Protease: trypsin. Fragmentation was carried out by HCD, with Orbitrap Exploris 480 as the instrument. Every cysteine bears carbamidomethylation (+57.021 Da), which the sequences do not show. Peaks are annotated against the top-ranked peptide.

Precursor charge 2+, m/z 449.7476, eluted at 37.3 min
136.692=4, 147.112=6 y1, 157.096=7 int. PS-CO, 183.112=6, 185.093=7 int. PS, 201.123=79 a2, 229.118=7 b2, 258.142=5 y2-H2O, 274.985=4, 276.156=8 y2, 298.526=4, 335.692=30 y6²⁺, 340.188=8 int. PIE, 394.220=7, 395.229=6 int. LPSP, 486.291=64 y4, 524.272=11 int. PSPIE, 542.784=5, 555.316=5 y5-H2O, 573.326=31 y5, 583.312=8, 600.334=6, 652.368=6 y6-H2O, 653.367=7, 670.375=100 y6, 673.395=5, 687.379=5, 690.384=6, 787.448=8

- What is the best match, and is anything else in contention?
    DLPSPIEK (0.99)

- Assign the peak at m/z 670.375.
  At m/z 670.375: y6, corresponding to the last 6 residues (PSPIEK), charge 1+.

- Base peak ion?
  You are looking at y6 at m/z 670.375, which corresponds to the last 6 residues (PSPIEK), charge 1+.

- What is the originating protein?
  Ig gamma-2C chain C region (P20762), residues 209 to 216; it is shared, with other genes numbering 1.